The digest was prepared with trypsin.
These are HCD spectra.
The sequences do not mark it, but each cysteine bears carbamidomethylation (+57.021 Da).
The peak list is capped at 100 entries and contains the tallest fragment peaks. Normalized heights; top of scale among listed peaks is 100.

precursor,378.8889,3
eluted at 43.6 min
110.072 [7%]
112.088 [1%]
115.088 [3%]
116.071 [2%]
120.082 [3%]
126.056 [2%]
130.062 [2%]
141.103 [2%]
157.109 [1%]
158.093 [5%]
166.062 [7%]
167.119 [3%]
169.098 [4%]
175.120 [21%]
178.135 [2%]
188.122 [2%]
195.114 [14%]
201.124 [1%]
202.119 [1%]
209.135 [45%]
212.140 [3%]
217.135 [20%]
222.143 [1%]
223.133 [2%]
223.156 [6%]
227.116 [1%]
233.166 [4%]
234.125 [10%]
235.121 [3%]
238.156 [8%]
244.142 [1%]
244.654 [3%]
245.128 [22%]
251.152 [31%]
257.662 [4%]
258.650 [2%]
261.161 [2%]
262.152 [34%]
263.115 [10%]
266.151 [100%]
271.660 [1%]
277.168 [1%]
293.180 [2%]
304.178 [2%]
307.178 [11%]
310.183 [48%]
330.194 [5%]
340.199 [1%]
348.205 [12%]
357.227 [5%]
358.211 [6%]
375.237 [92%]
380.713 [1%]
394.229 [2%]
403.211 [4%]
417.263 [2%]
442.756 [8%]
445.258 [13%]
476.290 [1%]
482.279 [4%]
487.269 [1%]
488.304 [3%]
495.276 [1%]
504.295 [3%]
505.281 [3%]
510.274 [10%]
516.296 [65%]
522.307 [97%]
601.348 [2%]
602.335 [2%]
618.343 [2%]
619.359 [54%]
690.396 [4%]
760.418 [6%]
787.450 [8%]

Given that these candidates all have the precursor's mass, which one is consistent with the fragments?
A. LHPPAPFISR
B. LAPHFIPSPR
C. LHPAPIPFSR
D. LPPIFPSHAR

Candidate A: LHPPAPFISR. Matched b and y ion counts: 20 for A, 2 for B, 11 for C and 2 for D.

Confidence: 99%
Ions assigned: 175.120 [y1]; 262.152 [y2]; 375.237 [y3]; 188.122 [y3^2]; 522.307 [y4]; 619.359 [y5]; 310.183 [y5^2]; 690.396 [y6]; 787.450 [y7]; 394.229 [y7^2]; 442.756 [y8^2]; 251.152 [b2]; 348.205 [b3]; 445.258 [b4]; 223.133 [b4^2]; 516.296 [b5]; 258.650 [b5^2]; 307.178 [b6^2]; 760.418 [b7]; 380.713 [b7^2]; 157.109 [y1-H2O]; 158.093 [y1-NH3]; 244.142 [y2-H2O]; 245.128 [y2-NH3]; 357.227 [y3-H2O]; 358.211 [y3-NH3]; 504.295 [y4-H2O]; 505.281 [y4-NH3]; 601.348 [y5-H2O]; 602.335 [y5-NH3]; 330.194 [b3-H2O]; 223.156 [a2]; 417.263 [a4]; 488.304 [a5]; 141.103 [internal PA-CO]; 167.119 [internal PP-CO]; 169.098 [internal PA]; 195.114 [internal PP]; 201.124 [internal IS]; 233.166 [internal FI-CO]; 235.121 [internal HP]; 261.161 [internal FI]; 266.151 [internal PPA]; 403.211 [internal HPPA]; 510.274 [internal PPAPF]; 110.072 [immonium H]; 112.088 [immonium R-NH3]; 120.082 [immonium F]